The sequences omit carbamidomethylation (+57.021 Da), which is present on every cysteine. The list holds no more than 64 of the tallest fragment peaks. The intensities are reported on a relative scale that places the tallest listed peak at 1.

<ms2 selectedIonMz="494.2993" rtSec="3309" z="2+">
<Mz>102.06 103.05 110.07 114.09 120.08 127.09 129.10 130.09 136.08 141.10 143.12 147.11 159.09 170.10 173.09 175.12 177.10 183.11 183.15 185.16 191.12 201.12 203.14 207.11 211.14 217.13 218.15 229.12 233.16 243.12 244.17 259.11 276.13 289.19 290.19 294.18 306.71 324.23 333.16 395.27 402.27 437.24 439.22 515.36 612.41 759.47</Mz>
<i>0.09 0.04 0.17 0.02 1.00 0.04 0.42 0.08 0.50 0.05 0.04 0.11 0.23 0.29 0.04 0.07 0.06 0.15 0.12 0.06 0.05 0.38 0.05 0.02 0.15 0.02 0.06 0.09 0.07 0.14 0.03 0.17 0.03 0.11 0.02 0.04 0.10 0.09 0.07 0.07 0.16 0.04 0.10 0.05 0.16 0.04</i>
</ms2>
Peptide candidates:
  EVFPILAAK - 99%
Calculated mass: 986.5801 Da; Error: +4.0 ppm; Intensity explained: 56%; Cleavages seen: 7 of 8; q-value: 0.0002; Protein match: Programmed cell death 6-interacting protein (PDCD6IP, A0A3Q2HWB5); Location: 240-248; Species: Equus caballus; Residues the ladder does not order: E1-V2
Peak assignments: imm(F) at 120.08 | y1-18 at 129.10 | a2 at 201.12 | y4 at 402.27 | y6 at 612.41 | internal PI at 211.14 | internal PI-28 at 183.15 | y1 at 147.11 | y3 at 289.19 | y6^2+ at 306.71 | b2 at 229.12 | internal PIL at 324.23 | a1 at 102.06 | y1-17 at 130.09 | internal PILA at 395.27 | y2 at 218.15 | y5 at 515.36 | y7 at 759.47

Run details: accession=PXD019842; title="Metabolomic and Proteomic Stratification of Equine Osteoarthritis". Derived from Equus caballus. Experimental condition: material: synovial fluid; extract: ProteoMiner depleted. The enzyme used for digestion was trypsin. Measured on Q Exactive.